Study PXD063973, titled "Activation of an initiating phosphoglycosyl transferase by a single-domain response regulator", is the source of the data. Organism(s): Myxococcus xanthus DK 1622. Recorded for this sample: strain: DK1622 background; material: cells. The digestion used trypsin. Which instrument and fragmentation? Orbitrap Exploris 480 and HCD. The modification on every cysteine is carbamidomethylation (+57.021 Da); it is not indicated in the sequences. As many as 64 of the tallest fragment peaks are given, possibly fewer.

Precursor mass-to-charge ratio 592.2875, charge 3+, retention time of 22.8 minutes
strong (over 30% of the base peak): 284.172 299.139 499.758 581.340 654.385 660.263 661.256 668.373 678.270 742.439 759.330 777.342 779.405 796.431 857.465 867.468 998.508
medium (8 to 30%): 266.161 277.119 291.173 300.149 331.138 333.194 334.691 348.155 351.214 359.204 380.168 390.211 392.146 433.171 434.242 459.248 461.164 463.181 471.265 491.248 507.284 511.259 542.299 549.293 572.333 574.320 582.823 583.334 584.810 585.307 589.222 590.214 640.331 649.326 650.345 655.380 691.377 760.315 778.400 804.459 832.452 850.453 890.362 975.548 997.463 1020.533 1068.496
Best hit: QSDFEAVMAQSPSLHK - near certain
Monoisotopic mass: 1773.8356 Da | Precursor mass error: +2.9 ppm | Explained intensity: 60% | Cleavages seen: 9 of 15 | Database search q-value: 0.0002 | Protein: Cyclic nucleotide-binding domain protein (MXAN_6248, Q1CYZ6) | Precursor neutral mass: 1773.841 Da | Cleavage: one end was not made by the enzyme
Peaks accounted for: 284.172 (y2), 581.340 (y5), 291.173 (y5 2+), 668.373 (y6), 334.691 (y6 2+), 796.431 (y7), 867.468 (y8), 434.242 (y8 2+), 998.508 (y9), 499.758 (y9 2+), 549.293 (y10 2+), 584.810 (y11 2+), 649.326 (y12 2+), 678.270 (b6), 777.342 (b7), 266.161 (y2-H2O), 779.405 (y7-NH3), 491.248 (y9-NH3 2+), 640.331 (y12-H2O 2+), 461.164 (b4-NH3), 589.222 (b5-H2O), 590.214 (b5-NH3), 660.263 (b6-H2O), 759.330 (b7-H2O), 760.315 (b7-NH3), 890.362 (b8-H2O), 277.119 (FE internal), 348.155 (FEA internal), 392.146 (DFE internal), 463.181 (DFEA internal), 585.307 (y11 2+ 13C)